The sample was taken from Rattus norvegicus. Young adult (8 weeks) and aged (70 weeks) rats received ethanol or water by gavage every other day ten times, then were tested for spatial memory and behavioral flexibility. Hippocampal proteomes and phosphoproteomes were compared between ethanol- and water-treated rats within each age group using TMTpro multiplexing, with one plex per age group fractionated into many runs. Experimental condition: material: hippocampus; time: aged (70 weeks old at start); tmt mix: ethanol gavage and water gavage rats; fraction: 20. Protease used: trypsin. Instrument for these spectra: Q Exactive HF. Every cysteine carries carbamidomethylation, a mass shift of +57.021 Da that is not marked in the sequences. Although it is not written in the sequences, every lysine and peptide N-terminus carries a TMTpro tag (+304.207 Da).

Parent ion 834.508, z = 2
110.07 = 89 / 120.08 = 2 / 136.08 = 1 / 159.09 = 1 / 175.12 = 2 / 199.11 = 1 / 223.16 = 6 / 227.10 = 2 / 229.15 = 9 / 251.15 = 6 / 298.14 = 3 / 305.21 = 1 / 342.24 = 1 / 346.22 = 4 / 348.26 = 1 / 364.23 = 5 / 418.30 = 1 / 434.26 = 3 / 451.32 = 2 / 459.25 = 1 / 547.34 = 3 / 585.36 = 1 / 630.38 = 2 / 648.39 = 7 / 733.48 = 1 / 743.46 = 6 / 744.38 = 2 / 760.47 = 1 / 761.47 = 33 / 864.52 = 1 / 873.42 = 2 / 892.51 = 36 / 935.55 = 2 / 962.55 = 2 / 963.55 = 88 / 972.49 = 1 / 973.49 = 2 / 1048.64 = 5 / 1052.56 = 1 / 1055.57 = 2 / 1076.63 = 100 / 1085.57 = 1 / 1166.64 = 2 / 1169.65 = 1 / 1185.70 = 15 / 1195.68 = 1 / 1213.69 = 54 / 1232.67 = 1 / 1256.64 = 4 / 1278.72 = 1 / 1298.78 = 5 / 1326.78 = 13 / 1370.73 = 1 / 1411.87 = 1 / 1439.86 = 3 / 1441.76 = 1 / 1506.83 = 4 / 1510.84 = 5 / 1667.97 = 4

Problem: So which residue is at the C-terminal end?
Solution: Leucine or isoleucine [L/I].

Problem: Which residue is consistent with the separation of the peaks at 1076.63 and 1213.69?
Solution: The spacing comes out at 137.06. That corresponds to histidine (H), residue mass 137.06.

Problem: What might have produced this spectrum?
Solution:
1) ELTLMALHIIPL | near certain

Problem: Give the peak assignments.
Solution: y2 = 229.15, y3 = 342.24, b1 = 434.26, b2 = 547.34, b3 = 648.39, b4 = 761.47, b5 = 892.51, b6 = 963.55, b7 = 1076.63, b8 = 1213.69, b9 = 1326.78, b10 = 1439.86, b3-H2O = 630.38, b4-H2O = 743.46, b8-H2O = 1195.68, a4 = 733.48, a5 = 864.52, a6 = 935.55, a7 = 1048.64, a8 = 1185.70, a9 = 1298.78, a10 = 1411.87, internal-LH-CO = 223.16, internal-LH = 251.15, internal-LHI = 364.23, immonium H = 110.07, tag ion = 305.21